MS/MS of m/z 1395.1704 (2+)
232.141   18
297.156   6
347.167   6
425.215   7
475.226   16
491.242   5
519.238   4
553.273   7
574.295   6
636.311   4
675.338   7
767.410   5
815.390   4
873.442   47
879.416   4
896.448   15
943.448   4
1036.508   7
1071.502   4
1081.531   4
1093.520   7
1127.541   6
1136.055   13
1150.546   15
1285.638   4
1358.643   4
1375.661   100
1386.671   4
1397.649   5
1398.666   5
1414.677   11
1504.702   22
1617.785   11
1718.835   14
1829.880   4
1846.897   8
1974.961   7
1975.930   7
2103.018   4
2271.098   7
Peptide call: WFGGAPAQQQTLEPQGGYPTTVQDGR
Probability: 0.99
Chemical formula: C123H181N35O40; Calculated monoisotopic mass: 2788.3205 Da; Error: +2.1 ppm; Explained intensity: 90%; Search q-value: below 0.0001; Source protein: Lipoprotein (Pden_4100, A1B9H2); Taxon: Paracoccus denitrificans; Order not fixed by the main ion series: W1-A5, P6-A7, P14-Q15, P19-T20, G25-R26
Fragment annotation:
232.141 y2
347.167 y3
475.226 y4
574.295 y5
675.338 y6
873.442 y8
1036.508 y9
1093.520 y10
1150.546 y11
1375.661 y13
1504.702 y14
1617.785 y15
1718.835 y16
1846.897 y17
1974.961 y18
2103.018 y19
2271.098 y21
1136.055 y21(2+)
519.238 b5
815.390 b8
943.448 b9
1071.502 b10
1285.638 b12
1414.677 b13
1358.643 y13-NH3
1829.880 y17-NH3
1127.541 y21-NH3(2+)
1397.649 b13-NH3
491.242 a5
1386.671 p-NH3(2+)
297.156 PAQ internal
425.215 PAQQ internal
553.273 PAQQQ internal

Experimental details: The sample comes from Paracoccus denitrificans SD1. Conditions of this sample: material: cells. The digest was prepared with trypsin. Precursors were fragmented using HCD; instrument: Orbitrap Exploris 480.